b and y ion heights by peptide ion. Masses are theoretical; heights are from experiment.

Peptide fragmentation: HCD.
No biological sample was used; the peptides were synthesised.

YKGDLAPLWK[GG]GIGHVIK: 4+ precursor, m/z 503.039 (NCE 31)
147.113 140 y1+
232.611 20 b4++
248.666 10 y4++
260.197 110 y2+
277.176 20 y5++
289.153 20 b5++
292.166 50 b2+
324.671 40 b6++
333.719 10 y6++
359.265 60 y3+
362.229 40 y7++
373.198 70 b7++
384.561 30 y9+++
454.607 519 y11+++
464.214 110 b4+
483.298 100 y8++
486.270 30 b12+++
496.324 40 y4+
553.346 170 y5+
573.330 20 y15+++
576.338 440 y9++
577.298 360 b5+
632.880 200 y10++
648.335 400 b6+
666.430 30 y6+
681.406 999 y11++
716.925 40 y12++
723.451 250 y7+
745.388 20 b7+
858.472 50 b8+
965.589 90 y8+
1151.668 60 y9+

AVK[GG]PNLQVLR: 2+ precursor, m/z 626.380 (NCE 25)
171.113 30 b2+
175.119 20 y1+
288.203 20 y2+
413.251 460 b3+
515.330 20 y4+
541.327 579 y8++
590.862 20 y9++
742.457 20 y6+
839.510 999 y7+
1081.648 70 y8+

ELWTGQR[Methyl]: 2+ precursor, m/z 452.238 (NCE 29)
189.135 100 y1+
243.134 120 b2+
317.193 40 y2+
331.174 70 y5++
374.215 579 y3+
475.262 999 y4+
530.261 10 b4+
661.342 929 y5+

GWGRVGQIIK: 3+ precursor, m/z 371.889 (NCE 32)
147.113 609 y1+
244.108 260 b2+
260.197 280 y2+
373.281 40 y3+
407.269 10 y7++
435.780 999 y8++
457.231 20 b4+
528.819 30 y9++
558.361 70 y5+
657.429 40 y6+
741.379 30 b7+

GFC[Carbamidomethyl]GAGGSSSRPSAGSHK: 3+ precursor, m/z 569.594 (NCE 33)
147.113 40 y1+
205.097 110 b2+
284.172 40 y2+
365.128 100 b3+
422.149 10 b4+
463.744 10 y9++
493.186 20 b5+
507.260 30 y10++
550.776 50 y11++
579.286 130 y12++
607.797 649 y13++
643.316 290 y14++
671.827 999 y15++
683.347 40 y7+
751.842 559 y16++
1214.587 10 y13+

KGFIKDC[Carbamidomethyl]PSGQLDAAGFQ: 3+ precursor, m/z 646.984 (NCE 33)
147.076 999 y1+
186.124 10 b2+
294.145 170 y2+
333.192 20 b3+
351.166 30 y3+
422.203 10 y4+
446.276 80 b4+
574.371 10 b5+
609.800 70 b11++
666.342 30 b12++
689.398 10 b6+
723.856 130 b13++
759.375 70 b14++
794.893 30 b15++
823.404 60 b16++
849.429 20 b7+
1090.516 10 y11+

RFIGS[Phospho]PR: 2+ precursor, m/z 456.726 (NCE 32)
175.119 190 y1+
272.172 999 y2+
304.177 20 b2+
474.282 50 b4+

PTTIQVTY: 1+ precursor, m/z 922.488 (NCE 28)
182.081 20 y1+
199.108 70 b2+
283.129 90 y2+
300.155 380 b3+
382.197 20 y3+
413.239 350 b4+
510.256 150 y4+
541.298 999 b5+
623.340 80 y5+
640.366 729 b6+
724.388 30 y6+
741.414 200 b7+

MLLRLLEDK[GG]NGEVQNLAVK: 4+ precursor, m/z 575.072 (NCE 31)
147.113 589 y1+
245.132 350 b2+
246.181 250 y2+
317.218 400 y3+
386.240 100 y7++
430.302 220 y4+
435.267 80 b7++
466.590 230 b11+++
514.317 170 b4+
544.345 649 y5+
627.401 250 b5+
647.357 290 y16+++
657.362 130 y11++
672.404 999 y6+
685.052 789 y17+++
699.382 470 b11++
714.876 80 y12++
717.725 210 b18+++
722.746 500 y18+++
740.485 290 b6+
763.903 140 b12++
771.472 829 y7+
779.397 100 y13++
813.438 330 b13++
869.528 260 b7+
877.467 280 b14++
900.515 140 y8+
957.536 480 y9+
984.555 110 b8+
1071.579 200 y10+

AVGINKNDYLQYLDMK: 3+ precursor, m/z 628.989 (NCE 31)
147.113 310 y1+
171.113 559 b2+
228.134 230 b3+
278.153 609 y2+
341.218 20 b4+
393.180 350 y3+
406.717 30 b8++
488.248 30 b9++
506.264 310 y4+
669.328 649 y5+
715.853 100 y11++
772.874 250 y12++
797.386 509 y6+
812.426 340 b8+
829.416 110 y13++
857.927 999 y14++
907.461 30 y15++
910.470 330 y7+
975.489 320 b9+
1073.534 140 y8+
1088.573 40 b10+
1188.561 110 y9+
1302.604 200 y10+